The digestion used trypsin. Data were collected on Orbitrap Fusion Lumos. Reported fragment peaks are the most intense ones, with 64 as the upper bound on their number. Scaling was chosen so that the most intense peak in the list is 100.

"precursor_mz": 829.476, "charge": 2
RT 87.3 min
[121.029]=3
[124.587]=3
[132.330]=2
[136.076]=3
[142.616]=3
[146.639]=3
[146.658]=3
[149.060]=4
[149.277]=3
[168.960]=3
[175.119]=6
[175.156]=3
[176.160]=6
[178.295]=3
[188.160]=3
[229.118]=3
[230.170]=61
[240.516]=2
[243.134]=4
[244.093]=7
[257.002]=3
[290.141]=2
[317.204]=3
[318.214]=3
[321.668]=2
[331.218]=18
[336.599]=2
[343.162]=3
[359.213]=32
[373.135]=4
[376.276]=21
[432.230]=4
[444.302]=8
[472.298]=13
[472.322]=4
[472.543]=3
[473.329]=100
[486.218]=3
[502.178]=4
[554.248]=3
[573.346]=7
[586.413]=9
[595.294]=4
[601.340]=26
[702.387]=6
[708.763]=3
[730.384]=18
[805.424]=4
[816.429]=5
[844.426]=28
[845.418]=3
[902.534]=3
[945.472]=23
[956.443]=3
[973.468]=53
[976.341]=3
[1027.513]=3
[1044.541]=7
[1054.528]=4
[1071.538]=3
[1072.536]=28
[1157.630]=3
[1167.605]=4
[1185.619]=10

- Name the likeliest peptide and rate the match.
  [+229.1629]-ELEENEVIPK[+229.1629]
Conf.: confident, 99%
Runners-up: n/a

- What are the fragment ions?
  376.276: y1, 473.329: y2, 586.413: y3, 359.213: b1, 472.298: b2, 601.340: b3, 730.384: b4, 844.426: b5, 973.468: b6, 1072.536: b7, 1185.619: b8, 956.443: b6-NH3, 1054.528: b7-H2O, 1167.605: b8-H2O, 331.218: a1, 444.302: a2, 573.346: a3, 702.387: a4, 816.429: a5, 945.472: a6, 1044.541: a7, 1157.630: a8, 229.118: internal-EV, 243.134: internal-LE, 244.093: internal-EN, 343.162: internal-NEV, 373.135: internal-EEN, 486.218: internal-LEEN, 502.178: internal-EENE, 230.170: cleaved tag

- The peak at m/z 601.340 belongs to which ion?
  Peak m/z 601.340 -> b3: the first 3 residues (ELE), charge 1+.

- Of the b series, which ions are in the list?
  b1, b2, b3, b4, b5, b6, b7 and b8.

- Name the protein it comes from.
  Syndecan-4 (Sdc4, O35988), residues 106 to 115.

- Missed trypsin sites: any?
  The peptide contains none.